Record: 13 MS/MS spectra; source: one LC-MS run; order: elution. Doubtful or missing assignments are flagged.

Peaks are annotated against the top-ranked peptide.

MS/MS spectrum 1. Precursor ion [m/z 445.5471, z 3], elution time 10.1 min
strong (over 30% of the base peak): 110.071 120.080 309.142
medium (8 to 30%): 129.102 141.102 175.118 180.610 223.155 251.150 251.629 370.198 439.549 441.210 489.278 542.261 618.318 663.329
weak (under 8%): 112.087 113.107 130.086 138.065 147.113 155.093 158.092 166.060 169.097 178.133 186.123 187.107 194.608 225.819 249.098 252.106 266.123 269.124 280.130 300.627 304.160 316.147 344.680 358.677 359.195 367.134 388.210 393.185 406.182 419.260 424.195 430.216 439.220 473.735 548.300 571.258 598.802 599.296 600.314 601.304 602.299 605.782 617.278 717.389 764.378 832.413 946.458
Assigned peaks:
ion	m/z
y1 +K	147.113
y3 +K[Carbamidomethyl]S	419.260
y4 +E	548.300
y5 +D	663.329
y6 +T	764.378
y10^2	599.296
b2 +HQ	266.123
b4 +GT	424.195
b5 +F	571.258
y1-H2O	129.102
y1-NH3	130.086
b2-NH3	249.098
b4-H2O	406.182
p-H2O^3	439.549
imm(H)	110.071
imm(F)	120.080
Peptide matches: {"HQGTFTDEK[Carbamidomethyl]SK": 0.70, "something else": 0.30}

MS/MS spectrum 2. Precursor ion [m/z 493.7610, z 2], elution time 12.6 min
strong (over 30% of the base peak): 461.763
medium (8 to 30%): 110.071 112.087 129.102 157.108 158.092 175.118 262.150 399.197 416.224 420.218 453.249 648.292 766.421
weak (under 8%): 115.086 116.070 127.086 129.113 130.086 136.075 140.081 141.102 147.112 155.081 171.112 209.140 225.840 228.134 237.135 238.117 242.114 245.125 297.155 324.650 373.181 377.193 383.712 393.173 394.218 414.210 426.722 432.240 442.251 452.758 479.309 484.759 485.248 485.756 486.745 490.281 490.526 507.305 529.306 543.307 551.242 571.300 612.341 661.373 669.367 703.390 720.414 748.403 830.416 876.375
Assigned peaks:
ion	m/z
y1 +R	175.118
y2 +S	262.150
y4 +PG	416.224
y5 +L	529.306
y8 +PGM[Oxidation]	830.416
b5	571.300
y1-H2O	157.108
y1-NH3	158.092
y2-NH3	245.125
y4-NH3	399.197
y6-CH4SO	612.341
y7-CH4SO	669.367
y8-CH4SO	766.421
b2-NH3	237.135
b4-CH4SO	394.218
b5-CH4SO	507.305
b7-CH4SO	661.373
b8-CH4SO	748.403
a1	129.113
a5	543.307
p-CH4SO^2	461.763
p-H2O^2	484.759
p-NH3^2	485.248
imm(R-NH3)	112.087
Peptide matches: {"RPGM[Oxidation]LPGSR": 0.98}

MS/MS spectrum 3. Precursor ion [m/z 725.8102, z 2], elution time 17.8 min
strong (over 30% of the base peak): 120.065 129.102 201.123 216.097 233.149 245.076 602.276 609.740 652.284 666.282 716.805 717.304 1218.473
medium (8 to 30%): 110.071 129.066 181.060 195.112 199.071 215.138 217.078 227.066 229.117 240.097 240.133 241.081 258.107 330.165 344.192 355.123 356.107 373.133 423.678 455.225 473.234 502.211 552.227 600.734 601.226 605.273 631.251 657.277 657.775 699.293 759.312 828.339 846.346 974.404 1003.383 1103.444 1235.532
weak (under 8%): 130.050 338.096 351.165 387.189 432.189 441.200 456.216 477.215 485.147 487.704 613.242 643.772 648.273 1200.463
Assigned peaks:
ion	m/z
y1 +T	120.065
y2 +L	233.149
y4 +ED	477.215
y5 +Q	605.273
y10	1235.532
b2 +SQ	216.097
b3 +K	344.192
b4 +E	473.234
b5 +E	602.276
b6 +D	717.304
b7 +E	846.346
b7^2	423.678
b8 +Q	974.404
b8^2	487.704
b9 +E	1103.444
b9^2	552.227
b10 +D	1218.473
b10^2	609.740
b11^2 +L	666.282
y2-H2O	215.138
y3-H2O	330.165
b2-NH3	199.071
b4-H2O	455.225
b6-H2O	699.293
b7-H2O	828.339
b10-H2O	1200.463
b10-H2O^2	600.734
b10-NH3^2	601.226
b11-H2O^2	657.277
b11-NH3^2	657.775
p-H2O^2	716.805
internal DL-CO	201.123
internal ED-H2O	227.066
internal DL	229.117
internal EQ-H2O	240.097
internal ED	245.076
internal EQ	258.107
internal DEQ-H2O	355.123
internal DEQ	373.133
internal KEE	387.189
internal KEED	502.211
Peptide matches: {"SQKEEDEQEDLT": 0.99}

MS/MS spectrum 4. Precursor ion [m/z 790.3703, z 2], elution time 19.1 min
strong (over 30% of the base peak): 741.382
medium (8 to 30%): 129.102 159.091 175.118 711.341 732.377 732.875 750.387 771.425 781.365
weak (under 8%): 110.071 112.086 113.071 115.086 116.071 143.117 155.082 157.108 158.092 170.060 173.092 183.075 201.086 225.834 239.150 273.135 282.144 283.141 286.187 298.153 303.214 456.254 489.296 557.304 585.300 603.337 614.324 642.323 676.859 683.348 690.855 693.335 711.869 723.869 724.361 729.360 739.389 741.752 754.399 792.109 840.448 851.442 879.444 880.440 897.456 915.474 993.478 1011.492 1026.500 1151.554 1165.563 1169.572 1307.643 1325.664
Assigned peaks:
ion	m/z
y1 +R	175.118
y2 +K	303.214
y3 +W	489.296
y4 +N	603.337
y6 +PA	771.425
b2 +EA	201.086
b4 +VR	456.254
b5 +E	585.300
b6 +G	642.323
y1-H2O	157.108
y1-NH3	158.092
y2-NH3	286.187
y6-NH3	754.399
y7-H3PO4	840.448
y8-H3PO4	897.456
y9-H3PO4	1026.500
y12-H3PO4^2	676.859
b2-H2O	183.075
b3-H2O	282.144
b7-H3PO4	711.341
b9-H3PO4	879.444
b10-H3PO4	993.478
b12-H3PO4	1307.643
a2	173.092
a5	557.304
a6	614.324
p-H3PO4^2	741.382
p-H2O^2	781.365
internal PAN	283.141
imm(R-NH3)	112.086
imm(W)	159.091
Peptide matches: {"EAVREGS[Phospho]PANWKR": 0.99}

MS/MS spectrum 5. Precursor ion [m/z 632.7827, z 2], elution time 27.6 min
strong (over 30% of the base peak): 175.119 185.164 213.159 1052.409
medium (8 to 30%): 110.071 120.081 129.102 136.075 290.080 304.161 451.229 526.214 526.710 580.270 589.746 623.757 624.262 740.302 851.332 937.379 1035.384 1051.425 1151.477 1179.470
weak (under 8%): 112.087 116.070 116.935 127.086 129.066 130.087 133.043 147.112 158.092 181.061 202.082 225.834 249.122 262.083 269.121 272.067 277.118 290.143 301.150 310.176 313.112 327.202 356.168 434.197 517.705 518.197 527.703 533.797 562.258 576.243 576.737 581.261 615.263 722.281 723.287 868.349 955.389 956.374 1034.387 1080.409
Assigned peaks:
ion	m/z
y1 +R	175.119
y2 +E	304.161
y3 +F	451.229
y4 +E	580.270
y5 +C[Carbamidomethyl]	740.302
y7 +SQ	955.389
y8 +N[Ammonia-loss]	1052.409
y8^2	526.710
y9 +V	1151.477
y9^2	576.243
b2 +LV	213.159
b3 +N[Ammonia-loss]	310.176
y1-NH3	158.092
y4-H2O	562.258
y6-NH3	851.332
y7-H2O	937.379
y8-NH3	1035.384
y8-H2O^2	517.705
y8-NH3^2	518.197
a2	185.164
internal EF-CO	249.122
internal C[Carbamidomethyl]E-CO	262.083
internal C[Carbamidomethyl]E-H2O	272.067
internal EF	277.118
internal C[Carbamidomethyl]E	290.080
internal N[Ammonia-loss]SQ	313.112
imm(R-NH3)	112.087
imm(F)	120.081
imm(C(cam))	133.043
Peptide matches: {"LVN[Ammonia-loss]SQC[Carbamidomethyl]EFER": 0.75, "something else": 0.25}

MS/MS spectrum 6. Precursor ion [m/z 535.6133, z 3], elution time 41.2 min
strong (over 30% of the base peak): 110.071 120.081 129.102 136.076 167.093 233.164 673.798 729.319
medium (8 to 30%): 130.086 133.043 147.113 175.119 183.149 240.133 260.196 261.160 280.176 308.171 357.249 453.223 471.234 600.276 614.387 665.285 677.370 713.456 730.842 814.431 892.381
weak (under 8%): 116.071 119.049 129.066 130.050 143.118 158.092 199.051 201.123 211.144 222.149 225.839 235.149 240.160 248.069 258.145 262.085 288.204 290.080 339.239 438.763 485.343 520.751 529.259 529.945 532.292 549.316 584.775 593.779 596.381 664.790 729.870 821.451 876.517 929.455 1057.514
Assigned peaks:
ion	m/z
y1 +K	147.113
y2 +L	260.196
y3 +P	357.249
y4 +K	485.343
y5 +E	614.387
y6 +V	713.456
y7 +Y	876.517
y7^2	438.763
b2 +H[Carbamidomethyl]L	308.171
b3 +Y	471.234
b4 +E	600.276
b5 +E	729.319
b6 +Y	892.381
b11^2	729.870
y1-H2O	129.102
y1-NH3	130.086
y3-H2O	339.239
y5-H2O	596.381
b3-H2O	453.223
a1	167.093
a2	280.176
internal PL-CO	183.149
internal PL	211.144
internal EK-H2O	240.133
internal EK	258.145
imm(H)	110.071
imm(Y)	136.076
Peptide matches: {"H[Carbamidomethyl]LYEEYVEKPLK": 0.40, "[Carbamidomethyl]-HLYEEYVEKPLK": 0.30, "something else": 0.30}
Too few site-determining ions to place the modification firmly.

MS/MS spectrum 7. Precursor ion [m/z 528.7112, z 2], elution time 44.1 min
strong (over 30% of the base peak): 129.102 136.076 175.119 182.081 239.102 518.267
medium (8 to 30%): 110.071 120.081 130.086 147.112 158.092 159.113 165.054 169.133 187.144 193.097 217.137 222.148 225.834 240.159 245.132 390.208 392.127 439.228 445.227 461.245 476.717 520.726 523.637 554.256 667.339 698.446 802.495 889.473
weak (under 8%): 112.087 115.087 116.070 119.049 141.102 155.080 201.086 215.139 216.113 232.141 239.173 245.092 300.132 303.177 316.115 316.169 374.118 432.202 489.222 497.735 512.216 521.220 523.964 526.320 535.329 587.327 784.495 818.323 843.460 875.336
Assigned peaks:
ion	m/z
y1 +Y	182.081
y2 +G	239.102
b2 +LM	245.132
b3 +A	316.169
b7	818.323
b8 +G	875.336
a2	217.137
internal AED	316.115
internal EDE	374.118
imm(Y)	136.076
Peptide matches: {"LMAEDEEGY": 0.95}

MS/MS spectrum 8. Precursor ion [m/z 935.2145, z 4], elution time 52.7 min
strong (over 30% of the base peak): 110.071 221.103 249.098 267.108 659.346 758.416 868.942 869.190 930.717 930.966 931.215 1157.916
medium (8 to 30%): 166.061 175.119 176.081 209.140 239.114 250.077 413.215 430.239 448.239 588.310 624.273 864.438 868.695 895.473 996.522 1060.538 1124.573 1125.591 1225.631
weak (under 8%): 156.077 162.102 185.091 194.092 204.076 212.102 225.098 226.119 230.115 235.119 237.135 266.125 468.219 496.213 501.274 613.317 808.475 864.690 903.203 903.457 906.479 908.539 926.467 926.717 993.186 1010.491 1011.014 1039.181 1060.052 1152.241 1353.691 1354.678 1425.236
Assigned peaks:
ion	m/z
y1 +R	175.119
y4 +PAS	430.239
y5 +A	501.274
y6 +S	588.310
y7 +A	659.346
y8 +V	758.416
y9 +H	895.473
y9^2	448.239
y10 +T	996.522
y11 +Q	1124.573
y12 +T	1225.631
y12^2	613.317
y13 +Q	1353.691
y20^2	1060.052
y25^3	906.479
y32^3	1157.916
y32^4	868.695
b2 +EH	267.108
y4-NH3	413.215
y17-NH3^2	903.457
b2-H2O	249.098
a2	239.114
p-H2O^4	930.717
p-NH3^4	930.966
internal PS	185.091
internal HV-CO	209.140
internal QT-H2O	212.102
internal SH	225.098
internal PQ	226.119
internal QT	230.115
internal HP	235.119
internal HV	237.135
internal HQ	266.125
internal TQTH	468.219
internal PSSSH	496.213
internal PSSSHQ	624.273
imm(H)	110.071
y32^4 M+1	868.942
y32^4 M+2	869.190
p-NH3^4 M+1	931.215
Peptide matches: {"EHPSSSHQMLSEIRPQAIEQVQTQTHVASAPASR": 0.90}

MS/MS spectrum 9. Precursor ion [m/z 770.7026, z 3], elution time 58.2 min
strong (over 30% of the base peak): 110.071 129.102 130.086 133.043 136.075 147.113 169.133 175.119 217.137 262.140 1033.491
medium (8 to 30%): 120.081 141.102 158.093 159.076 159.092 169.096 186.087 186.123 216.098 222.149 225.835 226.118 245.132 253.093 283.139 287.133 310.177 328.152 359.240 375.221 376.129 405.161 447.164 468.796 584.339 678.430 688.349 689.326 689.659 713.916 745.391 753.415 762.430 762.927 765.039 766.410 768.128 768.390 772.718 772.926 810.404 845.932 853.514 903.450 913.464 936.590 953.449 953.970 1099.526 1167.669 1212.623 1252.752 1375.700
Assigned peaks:
ion	m/z
y1 +K	147.113
y2 +Y	310.177
y7	913.464
y9 +NK[Carbamidomethyl]	1212.623
y10 +Y	1375.700
y10^2	688.349
y12^2 +MI	810.404
y13^2 +A	845.932
y16^2 +C[Carbamidomethyl]TN	1033.491
y16^3	689.326
b2 +LM	245.132
b3 +C[Carbamidomethyl]	405.161
y1-H2O	129.102
y1-NH3	130.086
a2	217.137
p-NH3^3	765.039
internal TNA	287.133
internal PET	328.152
internal C[Carbamidomethyl]TN	376.129
internal C[Carbamidomethyl]TNA	447.164
imm(C(cam))	133.043
imm(Y)	136.075
y16^3 M+1	689.659
Peptide matches: {"LMC[Carbamidomethyl]TNAMIYNK[Carbamidomethyl]PETIYYK": 0.70, "something else": 0.30}

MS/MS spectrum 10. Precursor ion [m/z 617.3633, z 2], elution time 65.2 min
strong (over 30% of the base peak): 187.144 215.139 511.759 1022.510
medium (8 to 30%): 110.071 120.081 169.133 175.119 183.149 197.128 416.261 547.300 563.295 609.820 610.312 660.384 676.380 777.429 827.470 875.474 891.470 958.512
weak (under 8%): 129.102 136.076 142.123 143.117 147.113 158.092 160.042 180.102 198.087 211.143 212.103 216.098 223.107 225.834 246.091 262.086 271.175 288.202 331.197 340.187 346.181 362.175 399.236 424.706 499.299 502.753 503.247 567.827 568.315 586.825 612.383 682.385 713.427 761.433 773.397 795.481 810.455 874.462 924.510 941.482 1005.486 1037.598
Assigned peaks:
ion	m/z
y1 +K	147.113
y6	682.385
y7 +L	795.481
y8 +E	924.510
y9 +L	1037.598
y10^2 +P	567.827
b2 +VP	197.128
y1-H2O	129.102
a2	169.133
imm(H)	110.071
Peptide matches: {"VPLELVEAHVK": 0.80, "something else": 0.20}

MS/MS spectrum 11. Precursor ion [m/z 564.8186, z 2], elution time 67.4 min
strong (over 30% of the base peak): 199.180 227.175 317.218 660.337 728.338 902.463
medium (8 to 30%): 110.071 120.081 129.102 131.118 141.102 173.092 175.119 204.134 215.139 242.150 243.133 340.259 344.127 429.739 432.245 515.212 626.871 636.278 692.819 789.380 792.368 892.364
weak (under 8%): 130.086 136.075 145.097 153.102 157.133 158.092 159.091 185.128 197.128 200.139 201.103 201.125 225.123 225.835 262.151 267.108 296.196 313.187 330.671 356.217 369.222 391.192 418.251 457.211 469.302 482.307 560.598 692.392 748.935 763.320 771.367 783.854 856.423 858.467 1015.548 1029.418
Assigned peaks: no assignments
Peptide matches: no peptide assigned

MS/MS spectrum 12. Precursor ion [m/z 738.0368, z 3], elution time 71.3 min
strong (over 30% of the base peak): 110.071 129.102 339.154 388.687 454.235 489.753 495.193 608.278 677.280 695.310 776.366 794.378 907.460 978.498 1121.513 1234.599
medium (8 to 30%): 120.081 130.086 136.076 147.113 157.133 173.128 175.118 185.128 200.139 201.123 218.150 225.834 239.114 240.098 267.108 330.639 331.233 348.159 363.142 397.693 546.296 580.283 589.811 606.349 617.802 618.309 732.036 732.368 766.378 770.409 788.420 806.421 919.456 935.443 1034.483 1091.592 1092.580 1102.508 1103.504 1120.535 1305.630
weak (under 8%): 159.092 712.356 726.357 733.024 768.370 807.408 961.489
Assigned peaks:
ion	m/z
y1 +K	147.113
y2 +A	218.150
y3 +L	331.233
y6 +SST	606.349
y8 +EA	806.421
y10 +N[Ammonia-loss]M	1034.483
y11 +S	1121.513
y12 +I	1234.599
y12^2	617.802
y13 +A	1305.630
b2 +HE	267.108
b4 +NN	495.193
b5 +L	608.278
b6 +S	695.310
b6^2	348.159
b7 +V	794.378
b7^2	397.693
b8 +L	907.460
b8^2	454.235
b9 +A	978.498
b9^2	489.753
b10 +I	1091.592
b10^2	546.296
b11^2 +S	589.811
y1-H2O	129.102
y1-NH3	130.086
y2-H2O	200.139
y2-NH3	201.123
y8-H2O	788.420
y9-H2O	919.456
y11-H2O	1103.504
b3-H2O	363.142
b6-H2O^2	339.154
b7-H2O	776.366
b7-H2O^2	388.687
a2	239.114
a5	580.283
a7	766.378
p-H2O^3	732.036
internal LA-CO	157.133
internal LA	185.128
imm(H)	110.071
y12^2 M+1	618.309
p-H2O^3 M+1	732.368
Peptide matches: {"HENNLSVLAISN[Ammonia-loss]MEASSTLAK": 0.75, "something else": 0.25}

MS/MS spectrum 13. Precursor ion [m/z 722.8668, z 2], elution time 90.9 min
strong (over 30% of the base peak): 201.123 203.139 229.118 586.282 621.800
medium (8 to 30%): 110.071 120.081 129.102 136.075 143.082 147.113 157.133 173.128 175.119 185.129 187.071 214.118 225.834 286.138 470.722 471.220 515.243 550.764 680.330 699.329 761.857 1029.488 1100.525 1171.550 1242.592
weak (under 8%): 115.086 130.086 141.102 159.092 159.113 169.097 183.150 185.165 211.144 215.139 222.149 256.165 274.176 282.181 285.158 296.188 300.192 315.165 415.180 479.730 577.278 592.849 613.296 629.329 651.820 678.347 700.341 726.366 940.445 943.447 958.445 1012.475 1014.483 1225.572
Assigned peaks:
ion	m/z
y2 +LA	203.139
y3 +A	274.176
b2 +DI	229.118
b3 +G	286.138
b4 +E	415.180
b7 +GNL	699.329
b10 +STA	958.445
b11 +A	1029.488
b12 +A	1100.525
b13 +A	1171.550
b14 +A	1242.592
y2-H2O	185.129
y3-H2O	256.165
b10-H2O	940.445
b14-NH3	1225.572
a2	201.123
internal AAA	214.118
internal NLS	315.165
Peptide matches: {"DIGEGNLSTAAAAALA": 0.99}

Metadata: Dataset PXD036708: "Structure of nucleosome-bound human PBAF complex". organism=Homo sapiens. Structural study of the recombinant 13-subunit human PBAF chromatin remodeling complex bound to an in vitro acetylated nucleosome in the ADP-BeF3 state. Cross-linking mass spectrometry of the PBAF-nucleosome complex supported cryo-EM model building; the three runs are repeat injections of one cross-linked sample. Recorded for this sample: strain: Expi293F; material: purified recombinant PBAF complex bound to acetylated nucleosome; treatment: DSS cross-linking with ADP-BeF3. The proteins had been digested by trypsin. Acquired on Q Exactive with HCD.